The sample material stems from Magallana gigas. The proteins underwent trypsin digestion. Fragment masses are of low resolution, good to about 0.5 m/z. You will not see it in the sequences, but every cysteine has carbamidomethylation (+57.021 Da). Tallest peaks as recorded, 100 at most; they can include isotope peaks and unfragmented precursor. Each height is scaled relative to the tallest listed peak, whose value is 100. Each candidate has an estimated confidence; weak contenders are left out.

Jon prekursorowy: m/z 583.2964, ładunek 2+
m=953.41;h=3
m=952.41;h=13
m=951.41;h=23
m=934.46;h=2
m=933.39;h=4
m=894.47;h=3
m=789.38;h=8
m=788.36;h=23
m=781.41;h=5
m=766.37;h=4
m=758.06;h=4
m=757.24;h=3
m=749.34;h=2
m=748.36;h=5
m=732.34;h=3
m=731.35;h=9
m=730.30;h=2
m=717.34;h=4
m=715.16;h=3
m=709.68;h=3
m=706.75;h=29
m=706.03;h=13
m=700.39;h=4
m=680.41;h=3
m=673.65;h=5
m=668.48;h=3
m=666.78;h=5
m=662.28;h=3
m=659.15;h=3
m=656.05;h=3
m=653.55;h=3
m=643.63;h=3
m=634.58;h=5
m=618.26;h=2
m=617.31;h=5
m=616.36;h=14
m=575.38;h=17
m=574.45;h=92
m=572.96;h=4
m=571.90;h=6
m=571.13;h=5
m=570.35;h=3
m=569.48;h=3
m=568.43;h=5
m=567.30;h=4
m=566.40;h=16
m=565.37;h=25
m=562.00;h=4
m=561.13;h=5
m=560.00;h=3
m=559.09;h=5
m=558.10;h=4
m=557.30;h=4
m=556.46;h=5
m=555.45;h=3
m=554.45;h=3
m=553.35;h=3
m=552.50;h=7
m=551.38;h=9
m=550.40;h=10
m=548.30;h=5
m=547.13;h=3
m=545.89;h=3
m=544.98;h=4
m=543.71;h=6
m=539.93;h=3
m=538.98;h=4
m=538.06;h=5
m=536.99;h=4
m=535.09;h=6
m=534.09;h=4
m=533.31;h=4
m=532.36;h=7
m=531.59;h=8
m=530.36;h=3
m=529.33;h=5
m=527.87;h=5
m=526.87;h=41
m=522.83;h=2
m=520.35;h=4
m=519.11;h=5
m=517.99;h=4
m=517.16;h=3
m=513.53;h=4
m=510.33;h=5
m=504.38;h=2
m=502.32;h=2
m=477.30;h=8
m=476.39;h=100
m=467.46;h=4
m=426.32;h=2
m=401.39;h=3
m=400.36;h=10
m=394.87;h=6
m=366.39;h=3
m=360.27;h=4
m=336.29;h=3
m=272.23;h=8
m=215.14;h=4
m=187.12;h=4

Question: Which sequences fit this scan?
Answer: LTYGDSEKPR, probability 0.99

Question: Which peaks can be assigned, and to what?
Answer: 272.23 y2, 400.36 y3, 529.33 y4, 616.36 y5, 731.35 y6, 788.36 y7, 951.41 y8, 476.39 y8²⁺, 526.87 y9²⁺, 215.14 b2, 550.40 b5, 766.37 b7, 894.47 b8, 360.27 b3-H2O, 748.36 b7-H2O, 187.12 a2, 574.45 precursor-H2O²⁺, 401.39 y3 13C, 617.31 y5 13C, 732.34 y6 13C, 749.34 b7-H2O 13C, 789.38 y7 13C, 952.41 y8 13C

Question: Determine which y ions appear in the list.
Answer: y2, y3, y4, y5, y6, y7, y8 and y9.

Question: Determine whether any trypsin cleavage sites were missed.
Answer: None were missed.